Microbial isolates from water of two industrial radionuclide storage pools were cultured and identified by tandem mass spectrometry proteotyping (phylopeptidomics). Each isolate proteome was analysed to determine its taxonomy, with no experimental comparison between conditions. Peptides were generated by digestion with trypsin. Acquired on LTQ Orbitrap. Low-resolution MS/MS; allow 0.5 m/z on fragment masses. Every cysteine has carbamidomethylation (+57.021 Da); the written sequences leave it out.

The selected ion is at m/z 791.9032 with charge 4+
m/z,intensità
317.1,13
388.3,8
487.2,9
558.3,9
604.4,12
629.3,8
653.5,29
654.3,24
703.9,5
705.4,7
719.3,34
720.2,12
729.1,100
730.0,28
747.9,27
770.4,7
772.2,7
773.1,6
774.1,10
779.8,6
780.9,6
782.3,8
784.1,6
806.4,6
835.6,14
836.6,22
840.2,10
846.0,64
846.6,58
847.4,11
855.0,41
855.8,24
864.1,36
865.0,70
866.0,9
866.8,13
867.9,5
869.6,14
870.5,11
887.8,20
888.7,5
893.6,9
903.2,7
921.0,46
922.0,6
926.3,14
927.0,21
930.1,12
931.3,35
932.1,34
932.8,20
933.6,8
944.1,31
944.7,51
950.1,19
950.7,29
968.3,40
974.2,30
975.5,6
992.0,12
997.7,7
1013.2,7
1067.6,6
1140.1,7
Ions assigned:
m/z 317.1: y3
m/z 388.3: y4
m/z 487.2: y5
m/z 558.3: y6
m/z 629.3: y7
m/z 944.7: y10
m/z 729.1: y16++
m/z 930.1: y20++
m/z 604.4: b12++
m/z 719.3: b14++
m/z 747.9: b15++
m/z 855.0: b17++
m/z 968.3: b19++
m/z 846.0: b17-H2O++
Proposed peptides:
* GVIEVIHSATEAVMGTIPEGSAADAEAAVAAAR: 90%
Share of listed intensity explained: 34%; Bonds covered: 12 of 32; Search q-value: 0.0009; Order taken from the database: G1-A12, T16-I17, P18-E19, G20-A23, D24-E26, A31-R33